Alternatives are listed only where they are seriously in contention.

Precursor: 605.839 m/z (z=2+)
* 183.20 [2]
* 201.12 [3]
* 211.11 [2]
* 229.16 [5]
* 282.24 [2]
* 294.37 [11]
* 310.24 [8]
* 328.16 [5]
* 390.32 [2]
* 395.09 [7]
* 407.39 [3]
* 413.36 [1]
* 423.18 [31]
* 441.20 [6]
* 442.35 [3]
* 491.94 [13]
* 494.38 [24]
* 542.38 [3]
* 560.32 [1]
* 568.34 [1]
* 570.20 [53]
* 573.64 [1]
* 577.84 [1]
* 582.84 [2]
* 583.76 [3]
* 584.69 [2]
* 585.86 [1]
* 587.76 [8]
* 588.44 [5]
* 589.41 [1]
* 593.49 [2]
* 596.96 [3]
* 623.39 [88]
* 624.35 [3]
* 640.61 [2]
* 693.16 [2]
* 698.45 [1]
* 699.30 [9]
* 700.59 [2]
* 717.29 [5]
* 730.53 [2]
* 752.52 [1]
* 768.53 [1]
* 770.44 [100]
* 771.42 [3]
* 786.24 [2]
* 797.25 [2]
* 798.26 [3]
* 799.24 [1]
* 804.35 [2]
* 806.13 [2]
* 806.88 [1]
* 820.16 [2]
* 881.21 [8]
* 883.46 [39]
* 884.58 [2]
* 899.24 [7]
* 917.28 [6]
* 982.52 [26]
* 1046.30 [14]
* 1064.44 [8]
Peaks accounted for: 201.12 = a2, 229.16 = b2, 294.37 = y2, 310.24 = b3-H2O, 328.16 = b3, 407.39 = y3, 423.18 = b4-H2O, 441.20 = b4, 491.94 = y8 2+, 494.38 = y4, 570.20 = b5-H2O, 588.44 = b5, 589.41 = b5 13C, 596.96 = p-H2O 2+, 623.39 = y5, 624.35 = y5 13C, 699.30 = b6-H2O, 717.29 = b6, 770.44 = y6, 771.42 = y6 13C, 786.24 = b7-H2O, 883.46 = y7, 884.58 = y7 13C, 917.28 = b8, 982.52 = y8, 1046.30 = b9-H2O
Assignment: EVVLFESLFK
How sure: 0.99
Alternatives: none found
Mods: none; Elemental formula: C59H91N11O16; Intensity explained: 84%; Cleavages seen: 7 of 9; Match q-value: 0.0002; Neutral mass: 1209.663 Da

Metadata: The study's record names Bathymodiolus thermophilus and Bathymodiolus azoricus. Sample conditions: material: gill tissue. Digestion enzyme: trypsin. Fragment tolerance: 0.5 m/z.